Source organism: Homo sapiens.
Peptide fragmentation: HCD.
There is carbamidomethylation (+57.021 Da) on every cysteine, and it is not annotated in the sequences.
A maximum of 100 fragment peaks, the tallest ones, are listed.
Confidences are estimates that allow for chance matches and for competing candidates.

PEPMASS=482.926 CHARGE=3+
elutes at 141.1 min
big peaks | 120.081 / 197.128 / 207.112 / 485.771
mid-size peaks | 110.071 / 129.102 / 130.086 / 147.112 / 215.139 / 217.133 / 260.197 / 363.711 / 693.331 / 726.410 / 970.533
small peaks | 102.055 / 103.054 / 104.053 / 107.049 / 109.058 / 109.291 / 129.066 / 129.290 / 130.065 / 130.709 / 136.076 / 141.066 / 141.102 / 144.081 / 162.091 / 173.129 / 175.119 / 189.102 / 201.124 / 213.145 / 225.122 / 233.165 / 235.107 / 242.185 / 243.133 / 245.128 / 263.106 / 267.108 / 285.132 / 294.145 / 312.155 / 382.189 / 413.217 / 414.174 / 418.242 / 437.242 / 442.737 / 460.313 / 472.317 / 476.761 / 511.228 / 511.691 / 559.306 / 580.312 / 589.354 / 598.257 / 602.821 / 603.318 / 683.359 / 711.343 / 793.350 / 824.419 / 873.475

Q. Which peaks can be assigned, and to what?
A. 102.055 [a1], 110.071 [immonium H], 120.081 [immonium F], 129.102 [y1-H2O], 130.086 [y1-NH3], 147.112 [y1], 173.129 [int LS-CO], 201.124 [int LS], 207.112 [int SF-CO], 215.139 [a2], 217.133 [int FP-CO], 225.122 [b2-H2O], 235.107 [int SF], 242.185 [y2-H2O], 243.133 [b2], 245.128 [int FP], 260.197 [y2], 267.108 [int HE], 285.132 [int FH], 312.155 [b3-H2O], 363.711 [y6 2+], 382.189 [int PFH], 414.174 [int FHE], 437.242 [y7 2+], 460.313 [y4], 476.761 [y8-H2O 2+], 485.771 [y8 2+], 511.228 [int PFHE], 559.306 [y9 2+], 589.354 [y5], 598.257 [int PFHES], 602.821 [y10 2+], 711.343 [int PFHESI], 726.410 [y6], 873.475 [y7], 970.533 [y8]

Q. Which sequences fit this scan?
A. ELSFPFHESILK
Probability: 99%

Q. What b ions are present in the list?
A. b2.

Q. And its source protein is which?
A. Lamina-associated polypeptide 2, isoform alpha (TMPO, P42166), residues 489 to 500.

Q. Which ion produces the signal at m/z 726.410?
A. m/z 726.410 is assigned as y6, that is, the last 6 residues (HESILK), charge 1+.